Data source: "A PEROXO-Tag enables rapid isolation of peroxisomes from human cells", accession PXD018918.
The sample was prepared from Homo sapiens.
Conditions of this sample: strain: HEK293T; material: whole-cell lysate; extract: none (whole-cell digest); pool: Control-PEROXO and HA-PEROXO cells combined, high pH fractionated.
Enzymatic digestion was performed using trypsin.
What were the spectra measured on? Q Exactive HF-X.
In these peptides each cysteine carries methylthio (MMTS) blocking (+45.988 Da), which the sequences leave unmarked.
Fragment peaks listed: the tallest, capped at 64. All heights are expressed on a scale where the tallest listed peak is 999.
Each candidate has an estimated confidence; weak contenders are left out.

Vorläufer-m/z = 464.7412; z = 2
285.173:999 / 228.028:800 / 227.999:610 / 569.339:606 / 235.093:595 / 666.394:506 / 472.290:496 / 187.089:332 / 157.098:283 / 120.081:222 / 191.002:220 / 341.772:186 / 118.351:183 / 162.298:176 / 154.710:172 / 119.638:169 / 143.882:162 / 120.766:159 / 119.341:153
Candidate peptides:
1) CLPPPSIR (confidence 90%)
PTMs: only the fixed ones | Formula: C40H69N11O10S2 | Calculated monoisotopic mass: 927.4670 Da | Error: +0.9 ppm | Cleavages seen: 3 of 7 | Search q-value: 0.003 | From protein: Serine palmitoyltransferase 1 (SPTLC1, O15269) | Organism: Homo sapiens | Order not fixed by the main ion series: C1-L2, P5-R8
Peak labels: 235.093 -> a_2, 285.173 -> y_5^2, 472.290 -> y_4, 569.339 -> y_5, 666.394 -> y_6